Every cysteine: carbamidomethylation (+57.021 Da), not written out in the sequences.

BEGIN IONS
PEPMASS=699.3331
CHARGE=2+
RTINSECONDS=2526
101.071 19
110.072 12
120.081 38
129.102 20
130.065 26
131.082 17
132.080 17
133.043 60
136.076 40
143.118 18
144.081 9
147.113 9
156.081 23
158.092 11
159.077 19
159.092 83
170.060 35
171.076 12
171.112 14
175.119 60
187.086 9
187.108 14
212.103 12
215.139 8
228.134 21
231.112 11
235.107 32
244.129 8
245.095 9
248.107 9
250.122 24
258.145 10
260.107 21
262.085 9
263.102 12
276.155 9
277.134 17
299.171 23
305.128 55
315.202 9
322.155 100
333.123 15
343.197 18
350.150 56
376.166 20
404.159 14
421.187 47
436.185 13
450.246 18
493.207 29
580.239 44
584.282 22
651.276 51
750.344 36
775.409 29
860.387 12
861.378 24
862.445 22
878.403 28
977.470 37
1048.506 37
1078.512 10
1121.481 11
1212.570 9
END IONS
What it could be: {"WYAVQVASGCEK": "99%"}
Chemical formula: C62H92N16O19S | Monoisotopic mass: 1396.6445 Da | Precursor error: +5.1 ppm | Matched intensity: 58% | Bond coverage: 10 of 11 | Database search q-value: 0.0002
Identified fragments: a2 = 322.155, imm. W = 159.092, imm. C(cam) = 133.043, b2 = 350.150, y6 = 651.276, b3 = 421.187, y5 = 580.239, imm. Y = 136.076, y9 = 977.470, y10 = 1048.506, y7 = 750.344, internal YA = 235.107, y4 = 493.207, y8 = 878.403, y8-NH3 = 861.378, internal AVQ = 299.171, internal VQ = 228.134, y1-H2O = 129.102, imm. Q = 101.071, internal AS = 159.077, internal AV-CO = 143.118, internal AS-CO = 131.082, internal AV = 171.112, y3 = 436.185, y8-H2O = 860.387, y2-H2O = 258.145, y1 = 147.113, y2 = 276.155

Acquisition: The sample comes from Synechococcus elongatus PCC 7942 = FACHB-805. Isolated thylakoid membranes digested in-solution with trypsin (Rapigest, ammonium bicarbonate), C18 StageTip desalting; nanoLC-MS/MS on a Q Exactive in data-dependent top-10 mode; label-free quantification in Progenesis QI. Sample details: strain: PCC 7942; material: isolated thylakoid membranes; genotype: wild type; medium: BG11; treatment: growth light (40 µmol photons m-2 s-1); time: 14 days. Digestion of the proteins employed trypsin. MS instrument: Q Exactive.